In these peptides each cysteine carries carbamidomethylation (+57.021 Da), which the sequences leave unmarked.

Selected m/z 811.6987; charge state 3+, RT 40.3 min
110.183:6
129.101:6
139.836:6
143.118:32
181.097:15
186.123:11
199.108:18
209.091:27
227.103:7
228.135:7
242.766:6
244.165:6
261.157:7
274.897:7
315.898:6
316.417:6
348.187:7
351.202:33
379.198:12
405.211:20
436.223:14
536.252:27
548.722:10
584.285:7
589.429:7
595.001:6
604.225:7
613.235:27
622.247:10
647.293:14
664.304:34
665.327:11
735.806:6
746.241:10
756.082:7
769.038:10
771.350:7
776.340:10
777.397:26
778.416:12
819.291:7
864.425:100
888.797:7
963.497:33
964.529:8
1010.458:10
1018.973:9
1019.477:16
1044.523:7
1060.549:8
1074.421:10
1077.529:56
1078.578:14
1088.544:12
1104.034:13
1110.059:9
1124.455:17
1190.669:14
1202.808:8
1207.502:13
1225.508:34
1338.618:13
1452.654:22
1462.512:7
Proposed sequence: EPGLGM(+15.99)EHCDTLNVSLQMGSNK
Match confidence: 0.99
Alternatives: none close
Formula: C98H161N29O37S3; Precursor mass error: -1.1 ppm; Matched intensity: 49%; Backbone bonds with an ion: 11 of 21; Precursor neutral mass: 2432.074 Da; Order taken from the database: E1-P2, G3-T11, N21-K22
Assigned peaks: y8 (864.425); y10 (1077.529); y6 (664.304); y9 (963.497); y5 (536.252); b2-H2O (209.091); b11-H2O^2+ (613.235); y7 (777.397); y4 (405.211); a2 (199.108); b5-H2O (436.223); y6-NH3 (647.293); b4-H2O (379.198); b11^2+ (622.247); b14-H2O^2+ (776.340); y3 (348.187); b2 (227.103); y2 (261.157); internal LN (228.135); b13^2+ (735.806); y1-H2O (129.101)

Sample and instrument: Sample origin: Homo sapiens. Fragment ions were generated by HCD.